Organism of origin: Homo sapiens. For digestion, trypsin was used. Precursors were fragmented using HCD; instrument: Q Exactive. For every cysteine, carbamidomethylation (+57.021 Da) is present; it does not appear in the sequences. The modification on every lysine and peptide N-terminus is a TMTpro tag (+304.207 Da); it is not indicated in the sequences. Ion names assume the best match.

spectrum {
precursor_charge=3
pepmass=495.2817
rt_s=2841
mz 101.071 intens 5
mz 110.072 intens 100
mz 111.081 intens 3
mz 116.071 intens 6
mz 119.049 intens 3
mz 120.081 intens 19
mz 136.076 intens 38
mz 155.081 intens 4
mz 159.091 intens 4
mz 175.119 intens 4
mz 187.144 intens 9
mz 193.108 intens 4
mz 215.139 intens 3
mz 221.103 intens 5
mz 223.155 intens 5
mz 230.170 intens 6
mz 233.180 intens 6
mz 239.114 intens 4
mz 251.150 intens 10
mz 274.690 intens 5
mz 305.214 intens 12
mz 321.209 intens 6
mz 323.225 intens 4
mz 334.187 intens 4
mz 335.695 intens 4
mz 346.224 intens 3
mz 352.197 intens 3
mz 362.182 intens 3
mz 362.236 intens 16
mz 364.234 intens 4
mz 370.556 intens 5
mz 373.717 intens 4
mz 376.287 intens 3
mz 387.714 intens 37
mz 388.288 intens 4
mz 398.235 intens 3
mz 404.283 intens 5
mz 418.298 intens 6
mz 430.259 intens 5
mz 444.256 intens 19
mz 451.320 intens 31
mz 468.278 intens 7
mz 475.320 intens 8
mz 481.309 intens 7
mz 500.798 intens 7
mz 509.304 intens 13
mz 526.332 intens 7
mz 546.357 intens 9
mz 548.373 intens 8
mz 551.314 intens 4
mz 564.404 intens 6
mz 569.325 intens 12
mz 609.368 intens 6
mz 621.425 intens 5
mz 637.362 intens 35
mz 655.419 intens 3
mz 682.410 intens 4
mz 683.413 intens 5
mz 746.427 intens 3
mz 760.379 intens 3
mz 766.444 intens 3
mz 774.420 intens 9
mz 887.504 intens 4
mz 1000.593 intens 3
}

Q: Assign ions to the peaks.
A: 110.072: imm(H), 387.714: b4++, 637.362: b3, 444.256: b5++, 120.081: imm(F), 362.236: b1, 509.304: b2, 305.214: intact tag, 569.325: b7++, 251.150: internal-HL, 774.420: b4, 187.144: internal-TL-CO, 500.798: b6++, 481.309: a2, 609.368: a3, 101.071: imm(Q), 223.155: internal-HL-CO, 221.103: internal-HT-H2O, 887.504: b5, 334.187: internal-LHT-H2O, 239.114: internal-HT, 364.234: internal-HLL, 352.197: internal-LHT, 1000.593: b6, 746.427: a4, 215.139: internal-TL

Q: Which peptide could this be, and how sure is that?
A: GFQHLLHTLN, 0.95

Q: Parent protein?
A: Kallistatin (SERPINA4, P29622), residues 120 to 129; it is shared, with other genes numbering 1.

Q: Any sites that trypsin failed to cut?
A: None were missed.

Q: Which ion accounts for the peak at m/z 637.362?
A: The m/z 637.362 peak is b3, meaning the first 3 residues (GFQ), charge 1+.